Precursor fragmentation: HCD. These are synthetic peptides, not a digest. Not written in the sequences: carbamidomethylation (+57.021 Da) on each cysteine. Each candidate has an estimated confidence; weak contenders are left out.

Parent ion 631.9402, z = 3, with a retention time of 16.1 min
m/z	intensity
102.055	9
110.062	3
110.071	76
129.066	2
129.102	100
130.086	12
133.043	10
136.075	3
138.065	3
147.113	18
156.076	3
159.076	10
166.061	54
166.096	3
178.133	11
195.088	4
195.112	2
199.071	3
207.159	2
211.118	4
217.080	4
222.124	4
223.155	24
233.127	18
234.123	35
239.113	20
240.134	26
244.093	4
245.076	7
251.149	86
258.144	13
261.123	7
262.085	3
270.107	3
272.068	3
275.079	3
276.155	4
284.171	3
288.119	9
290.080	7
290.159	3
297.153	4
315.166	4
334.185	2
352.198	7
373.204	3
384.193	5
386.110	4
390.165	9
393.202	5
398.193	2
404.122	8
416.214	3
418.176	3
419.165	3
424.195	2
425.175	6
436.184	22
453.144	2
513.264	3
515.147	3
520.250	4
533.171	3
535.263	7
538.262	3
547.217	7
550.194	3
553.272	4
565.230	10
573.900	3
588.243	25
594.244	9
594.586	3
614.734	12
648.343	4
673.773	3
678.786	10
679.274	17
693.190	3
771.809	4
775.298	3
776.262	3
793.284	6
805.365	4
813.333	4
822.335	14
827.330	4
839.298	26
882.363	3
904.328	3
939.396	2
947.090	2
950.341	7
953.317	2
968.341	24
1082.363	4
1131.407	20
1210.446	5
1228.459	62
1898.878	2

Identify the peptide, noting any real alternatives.
1. IHTGEKPYECNECEK	almost certain

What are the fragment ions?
{"y1-H2O": 129.10, "b2": 251.15, "imm H": 110.07, "y9": 1228.46, "y6": 839.30, "a2": 223.16, "y7": 968.34, "y3": 436.18, "internal HT": 239.11, "y8": 1131.41, "internal PY-CO": 233.13, "y1": 147.11, "y5": 679.27, "y13(2+)": 822.34, "y2-H2O": 258.14, "y1-NH3": 130.09, "y9(2+)": 614.73, "y10(2+)": 678.79, "imm C(cam)": 133.04, "internal TG": 159.08, "y4": 565.23, "y14(3+)": 594.24, "imm E": 102.06, "internal TGE": 288.12, "internal PYE": 390.17, "internal ECN": 404.12, "y4-H2O": 547.22, "y7-H2O": 950.34, "b3": 352.20, "internal PY": 261.12, "internal EC": 290.08, "internal PYECNE": 793.28, "internal HTGE": 425.18, "y9-H2O": 1210.45, "y13-H2O(2+)": 813.33, "b5-H2O": 520.25, "y2": 276.16, "b6-H2O": 648.34, "internal HT-CO": 211.12, "y12(2+)": 771.81, "internal GEK": 315.17, "internal GEK-H2O": 297.15, "internal ECN-H2O": 386.11, "internal NE": 244.09, "internal TGEK": 416.21, "b5": 538.26, "internal TGE-H2O": 270.11, "internal PYEC": 550.19, "internal EC-CO": 262.09, "imm Y": 136.08, "internal CN": 275.08, "y3-NH3": 419.17, "internal EC-H2O": 272.07, "b7-H2O(2+)": 373.20, "y3-H2O": 418.18, "b3-H2O": 334.19, "internal YEC": 453.14}